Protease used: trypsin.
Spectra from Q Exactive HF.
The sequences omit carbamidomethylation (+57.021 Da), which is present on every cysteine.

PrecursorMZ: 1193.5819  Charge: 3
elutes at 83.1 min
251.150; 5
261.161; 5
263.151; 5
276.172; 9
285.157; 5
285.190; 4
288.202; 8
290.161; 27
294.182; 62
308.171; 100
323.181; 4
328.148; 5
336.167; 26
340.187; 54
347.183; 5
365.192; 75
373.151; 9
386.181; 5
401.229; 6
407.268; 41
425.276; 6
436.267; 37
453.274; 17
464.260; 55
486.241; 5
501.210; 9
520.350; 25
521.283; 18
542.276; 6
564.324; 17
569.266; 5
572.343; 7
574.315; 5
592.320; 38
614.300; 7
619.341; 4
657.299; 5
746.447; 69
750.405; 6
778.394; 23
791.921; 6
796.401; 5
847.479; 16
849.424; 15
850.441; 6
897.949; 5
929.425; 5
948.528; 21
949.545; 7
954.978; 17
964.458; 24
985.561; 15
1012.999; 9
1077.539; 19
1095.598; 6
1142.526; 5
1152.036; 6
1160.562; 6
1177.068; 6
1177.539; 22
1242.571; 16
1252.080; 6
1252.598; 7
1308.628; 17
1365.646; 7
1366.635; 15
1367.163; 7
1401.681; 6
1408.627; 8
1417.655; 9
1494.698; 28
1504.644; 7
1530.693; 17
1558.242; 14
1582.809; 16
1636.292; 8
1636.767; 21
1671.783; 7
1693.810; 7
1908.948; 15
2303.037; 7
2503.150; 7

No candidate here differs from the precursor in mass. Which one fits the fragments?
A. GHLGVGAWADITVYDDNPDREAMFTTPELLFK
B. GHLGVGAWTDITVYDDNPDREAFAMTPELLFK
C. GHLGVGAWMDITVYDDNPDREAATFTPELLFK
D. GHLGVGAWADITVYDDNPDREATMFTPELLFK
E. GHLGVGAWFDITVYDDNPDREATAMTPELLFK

Option A: GHLGVGAWADITVYDDNPDREAMFTTPELLFK. The counts of b and y ions that match are 27 for A, 14 for B, 17 for C, 24 for D and 14 for E.

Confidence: near certain, 98%
Fragment annotation:
- 251.150: HL internal
- 261.161: LF internal
- 276.172: y2-H2O
- 285.157: GVGA internal
- 290.161: b3-H2O
- 294.182: y2
- 308.171: b3
- 328.148: TPE internal
- 340.187: PEL internal
- 347.183: b4-H2O
- 365.192: b4
- 373.151: WAD internal
- 386.181: GAWA internal
- 407.268: y3
- 436.267: a5
- 453.274: PELL internal
- 464.260: b5
- 520.350: y4
- 521.283: b6
- 564.324: a7
- 569.266: PDREA internal
- 574.315: b7-H2O
- 592.320: b7
- 746.447: y6
- 750.405: a8
- 778.394: b8
- 791.921: y13^2
- 847.479: y7
- 849.424: b9
- 897.949: y15^2
- 948.528: y8
- 954.978: y16^2
- 964.458: b10
- 1077.539: b11
- 1095.598: y9
- 1142.526: y19-H2O^2
- 1160.562: b12-H2O
- 1177.068: b22^2
- 1242.571: b23^2
- 1365.646: y23^2
- 1366.635: b25^2
- 1408.627: b26-NH3^2
- 1558.242: y27^2
- 1582.809: y13
- 1636.292: y29^2
- 1908.948: y16